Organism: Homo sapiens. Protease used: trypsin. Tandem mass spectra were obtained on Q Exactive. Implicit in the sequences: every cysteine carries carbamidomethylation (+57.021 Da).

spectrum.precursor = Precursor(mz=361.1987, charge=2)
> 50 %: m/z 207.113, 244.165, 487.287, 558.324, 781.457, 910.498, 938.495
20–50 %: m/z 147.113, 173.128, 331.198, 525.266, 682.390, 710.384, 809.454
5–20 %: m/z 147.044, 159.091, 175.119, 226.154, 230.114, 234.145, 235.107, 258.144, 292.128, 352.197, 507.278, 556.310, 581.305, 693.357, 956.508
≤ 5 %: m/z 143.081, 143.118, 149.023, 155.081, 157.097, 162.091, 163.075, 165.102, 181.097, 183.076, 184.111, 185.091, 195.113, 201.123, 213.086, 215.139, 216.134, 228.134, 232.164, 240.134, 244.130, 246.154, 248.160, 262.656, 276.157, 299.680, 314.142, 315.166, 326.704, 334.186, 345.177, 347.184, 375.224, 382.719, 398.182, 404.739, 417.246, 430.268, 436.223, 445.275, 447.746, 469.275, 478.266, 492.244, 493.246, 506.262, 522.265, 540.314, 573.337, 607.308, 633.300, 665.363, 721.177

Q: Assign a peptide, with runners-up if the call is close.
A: YAGVSPK (almost certain)

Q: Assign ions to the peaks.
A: y6+ at 558.324, y5+ at 487.287, a2+ at 207.113, y2+ at 244.165, y3+ at 331.198, y1+ at 147.113, b2+ at 235.107, b3+ at 292.128, y2-H2O+ at 226.154, internal GV at 157.097, y5-H2O+ at 469.275, y6-H2O+ at 540.314, internal AGV at 228.134, y4+ at 430.268, internal GVS at 244.130, internal AGVS at 315.166, internal SP at 185.091